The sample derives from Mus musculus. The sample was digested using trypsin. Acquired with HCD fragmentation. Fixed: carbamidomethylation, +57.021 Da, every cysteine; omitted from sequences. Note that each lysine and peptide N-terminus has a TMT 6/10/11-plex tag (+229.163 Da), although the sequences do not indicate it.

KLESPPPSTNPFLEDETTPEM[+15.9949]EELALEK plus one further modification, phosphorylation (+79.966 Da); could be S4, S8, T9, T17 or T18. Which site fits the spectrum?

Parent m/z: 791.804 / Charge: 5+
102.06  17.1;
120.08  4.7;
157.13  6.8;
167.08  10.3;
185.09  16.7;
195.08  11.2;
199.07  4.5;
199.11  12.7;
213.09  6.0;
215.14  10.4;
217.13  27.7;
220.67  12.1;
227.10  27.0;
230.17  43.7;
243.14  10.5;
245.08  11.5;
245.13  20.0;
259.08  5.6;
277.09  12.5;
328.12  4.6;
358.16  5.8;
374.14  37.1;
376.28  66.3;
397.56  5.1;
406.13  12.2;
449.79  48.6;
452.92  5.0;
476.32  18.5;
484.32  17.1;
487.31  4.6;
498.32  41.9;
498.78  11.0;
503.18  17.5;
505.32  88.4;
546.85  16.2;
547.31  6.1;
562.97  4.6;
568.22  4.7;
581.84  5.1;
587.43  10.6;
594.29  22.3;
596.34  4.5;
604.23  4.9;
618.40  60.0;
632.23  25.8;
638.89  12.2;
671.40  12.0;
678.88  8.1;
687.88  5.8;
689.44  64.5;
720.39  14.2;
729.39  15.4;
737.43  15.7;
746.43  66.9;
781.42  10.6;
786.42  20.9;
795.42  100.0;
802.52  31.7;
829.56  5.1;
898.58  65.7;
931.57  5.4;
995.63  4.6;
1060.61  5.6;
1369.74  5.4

Modified at S4: KLES[+79.9663]PPPSTNPFLEDETTPEM[+15.9949]EELALEK. The assignment to S4 agrees with b(4)^2+ at 498.78 and b(5)^2+ at 547.31, while the assignment to S8 does not. S4 fits b(4)^2+ at 498.78, b(5)^2+ at 547.31 and b(8)^2+ at 687.88; the alternative, T9, fails to. The site that agrees with b(4)^2+ at 498.78, b(5)^2+ at 547.31 and b(10)^2+ at 795.42 is S4 and not T17.

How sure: 99%
Labelled peaks: 376.28: y(1); 505.32: y(2); 618.40: y(3); 689.44: y(4); 802.52: y(5); 931.57: y(6); 1060.61: y(7); 587.43: b(1); 829.56: b(3); 498.78: b(4)^2+; 547.31: b(5)^2+; 687.88: b(8)^2+; 795.42: b(10)^2+; 487.31: y(2)-H2O; 1369.74: y(10)-CH4SO; 898.58: b(4)-H3PO4; 449.79: b(4)-H3PO4^2+; 995.63: b(5)-H3PO4; 498.32: b(5)-H3PO4^2+; 546.85: b(6)-H3PO4^2+; 638.89: b(8)-H3PO4^2+; 678.88: b(8)-H2O^2+; 729.39: b(9)-H2O^2+; 746.43: b(10)-H3PO4^2+; 786.42: b(10)-H2O^2+; 167.08: internal PS-H2O; 185.09: internal PS; 199.11: internal TP; 215.14: internal LE-CO; 217.13: internal PF-CO; 227.10: internal PE; 243.14: internal LE; 245.08: internal ED; 245.13: internal PF; 259.08: internal EM[+15.9949]-H2O; 277.09: internal EM[+15.9949]; 358.16: internal LED; 374.14: internal PEM[+15.9949]; 406.13: internal EM[+15.9949]E; 503.18: internal PEM[+15.9949]E; 594.29: internal PPPSTN; 632.23: internal PEM[+15.9949]EE; 102.06: immonium E; 120.08: immonium F; 230.17: tag ion